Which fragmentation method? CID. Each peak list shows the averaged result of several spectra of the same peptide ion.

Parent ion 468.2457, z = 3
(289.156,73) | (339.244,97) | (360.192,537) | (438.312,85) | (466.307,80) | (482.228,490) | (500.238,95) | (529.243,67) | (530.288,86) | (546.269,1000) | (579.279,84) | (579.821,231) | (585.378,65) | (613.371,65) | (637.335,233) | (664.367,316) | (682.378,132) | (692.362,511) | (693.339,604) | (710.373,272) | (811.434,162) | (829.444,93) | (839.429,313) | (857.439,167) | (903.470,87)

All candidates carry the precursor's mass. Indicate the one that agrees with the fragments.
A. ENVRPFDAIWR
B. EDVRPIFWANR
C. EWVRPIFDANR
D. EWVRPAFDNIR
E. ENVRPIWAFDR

(B)

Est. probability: 99%
Peaks accounted for: y2 +NR at 289.16, y3 +A at 360.19, y4 +W at 546.27, y5 +F at 693.34, y7 +PI at 903.47, y8^2 +R at 530.29, y9^2 +V at 579.82, y10^2 +D at 637.34, b4 at 500.24, b6 +PI at 710.37, b7 +F at 857.44, y4-NH3 at 529.24, b4-H2O at 482.23, b5-H2O at 579.28, b6-H2O at 692.36, b7-H2O at 839.43, a6 at 682.38, a7 at 829.44, int(VRPI) at 466.31